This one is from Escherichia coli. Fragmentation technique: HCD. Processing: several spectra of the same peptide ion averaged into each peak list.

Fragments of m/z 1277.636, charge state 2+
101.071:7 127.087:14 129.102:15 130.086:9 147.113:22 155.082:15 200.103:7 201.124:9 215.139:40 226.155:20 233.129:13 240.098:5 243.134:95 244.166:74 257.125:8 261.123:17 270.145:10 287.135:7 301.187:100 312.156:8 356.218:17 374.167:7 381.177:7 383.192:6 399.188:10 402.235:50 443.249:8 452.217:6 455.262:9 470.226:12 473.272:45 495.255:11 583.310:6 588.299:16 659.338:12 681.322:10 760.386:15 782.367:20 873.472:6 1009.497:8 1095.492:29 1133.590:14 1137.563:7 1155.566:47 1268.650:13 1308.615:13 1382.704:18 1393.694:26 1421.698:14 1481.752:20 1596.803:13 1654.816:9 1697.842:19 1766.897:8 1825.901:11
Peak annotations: 147.113 -> y1 +K | 244.166 -> y2 +P | 301.187 -> y3 +G | 402.235 -> y4 +T | 473.272 -> y5 +A | 588.299 -> y6 +D | 659.338 -> y7 +A | 760.386 -> y8 +T | 873.472 -> y9 +I | 1133.590 -> y11 +PY | 1596.803 -> y15 | 1697.842 -> y16 +T | 1825.901 -> y17 +Q | 243.134 -> b2 +IE | 356.218 -> b3 +L | 443.249 -> b4 +S | 1095.492 -> b10 | 1308.615 -> b12 +VN | 1421.698 -> b13 +L | 129.102 -> y1-H2O | 130.086 -> y1-NH3 | 226.155 -> y2-H2O | 455.262 -> y5-H2O | 583.310 -> b6-H2O | 215.139 -> a2 | 1393.694 -> a13 | 127.087 -> internal GP-CO | 155.082 -> internal GP | 200.103 -> internal AQ | 201.124 -> internal LS | 233.129 -> internal PY-CO | 257.125 -> internal QQ | 261.123 -> internal PY | 287.135 -> internal SAQ | 374.167 -> internal SSAQ | 101.071 -> immonium Q
Putative peptide: IELSSAQQTDVNLPYITADATGPK plus a sodium ion in place of a proton (+21.982 Da), site not determined
Conf.: 99%
From protein: Chaperone protein DnaK (dnaK, P0A6Y8)
Protein positions: 271-294